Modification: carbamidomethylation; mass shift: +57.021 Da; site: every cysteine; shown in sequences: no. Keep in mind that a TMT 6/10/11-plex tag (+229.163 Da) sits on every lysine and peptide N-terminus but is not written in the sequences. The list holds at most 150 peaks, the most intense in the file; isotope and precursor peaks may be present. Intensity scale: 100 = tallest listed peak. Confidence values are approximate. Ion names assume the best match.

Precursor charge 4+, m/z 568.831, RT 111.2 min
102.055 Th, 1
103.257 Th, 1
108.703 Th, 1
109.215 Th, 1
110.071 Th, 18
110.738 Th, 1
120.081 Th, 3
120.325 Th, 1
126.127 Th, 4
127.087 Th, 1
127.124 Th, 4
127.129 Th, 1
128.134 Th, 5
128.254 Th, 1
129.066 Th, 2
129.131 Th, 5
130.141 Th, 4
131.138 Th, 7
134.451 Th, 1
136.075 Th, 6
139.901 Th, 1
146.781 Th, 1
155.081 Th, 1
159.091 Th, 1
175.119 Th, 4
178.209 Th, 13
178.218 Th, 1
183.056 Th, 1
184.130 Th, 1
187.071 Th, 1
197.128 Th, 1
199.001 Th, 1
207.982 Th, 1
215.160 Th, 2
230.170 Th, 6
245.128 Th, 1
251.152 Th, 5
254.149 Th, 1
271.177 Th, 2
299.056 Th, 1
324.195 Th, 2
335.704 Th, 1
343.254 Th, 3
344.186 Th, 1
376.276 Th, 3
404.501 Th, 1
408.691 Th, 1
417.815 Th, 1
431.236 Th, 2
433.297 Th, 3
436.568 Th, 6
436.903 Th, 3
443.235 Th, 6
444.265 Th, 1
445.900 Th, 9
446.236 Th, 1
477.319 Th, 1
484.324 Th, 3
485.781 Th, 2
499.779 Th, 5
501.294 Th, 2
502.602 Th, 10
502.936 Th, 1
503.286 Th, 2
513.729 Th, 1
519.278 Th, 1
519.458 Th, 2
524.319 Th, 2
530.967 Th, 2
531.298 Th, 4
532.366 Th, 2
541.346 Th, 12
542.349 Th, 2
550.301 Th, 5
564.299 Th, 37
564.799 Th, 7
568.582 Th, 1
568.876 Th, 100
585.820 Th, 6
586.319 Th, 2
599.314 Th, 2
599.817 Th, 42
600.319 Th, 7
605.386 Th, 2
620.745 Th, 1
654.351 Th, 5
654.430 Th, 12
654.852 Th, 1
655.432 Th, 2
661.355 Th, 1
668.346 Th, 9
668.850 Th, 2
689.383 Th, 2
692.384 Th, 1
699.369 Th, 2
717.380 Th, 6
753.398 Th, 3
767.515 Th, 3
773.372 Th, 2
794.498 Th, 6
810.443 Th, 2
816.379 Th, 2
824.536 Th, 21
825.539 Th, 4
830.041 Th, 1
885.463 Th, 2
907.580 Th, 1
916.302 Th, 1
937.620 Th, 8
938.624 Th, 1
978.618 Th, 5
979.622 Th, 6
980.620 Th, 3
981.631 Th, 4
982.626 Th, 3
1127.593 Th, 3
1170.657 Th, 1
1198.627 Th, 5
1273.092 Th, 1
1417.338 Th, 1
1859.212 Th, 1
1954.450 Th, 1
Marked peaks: b9++ = 599.817, b8++ = 564.299, y8+ = 824.536, H immonium = 110.071, y6+ = 654.430, y5+ = 541.346, b12+++ = 502.602, b10+++ = 445.900, b10++ = 668.346, y9+ = 937.620, b8++ isotope = 564.799, reporter ion = 131.138, b9++ isotope = 600.319, cleaved tag = 230.170, b6++ = 443.235, reporter ion = 128.134, reporter ion = 129.131, b9+ = 1198.627, b2++ = 251.152, b7++ = 499.779, reporter ion = 130.141, reporter ion = 126.127, y1+ = 175.119, y8+ isotope = 825.539, reporter ion = 127.124, y7+ = 767.515, y4+ = 484.324, b8+ = 1127.593, b12++ = 753.398, y6+ isotope = 655.432, b10++ isotope = 668.850, y5++ = 271.177, y5-NH3+ = 524.319, y5+ isotope = 542.349, b2+ = 501.294, b6+ = 885.463, b10+++ isotope = 446.236, internal GPV = 254.149, b12+++ isotope = 502.936, y9+ isotope = 938.624, internal PV = 197.128, internal GP = 155.081, internal GE = 187.071, internal GP-CO = 127.087, E immonium = 102.055, reporter ion = 127.129
Top candidate: RDPTGELEAHLGILGPVIR
Certainty: 99%
Formula: C98[13C]4H171N28[15N]O29 | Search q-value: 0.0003 | Source protein: F5/8 type C domain-containing protein (F5, A0ABI7W9T0) | Taxon: Felis catus | Residues the ladder does not order: R1-D2, P3-E6, P16-I18

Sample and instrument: The sample material stems from Felis catus. The study sought serum protein biomarkers for early detection of chronic kidney disease in domestic cats. Serum from cats with chronic kidney disease and healthy control cats was profiled by shotgun proteomics in two independent cohorts. The digest was prepared with trypsin. The instrument used was Orbitrap Fusion Lumos.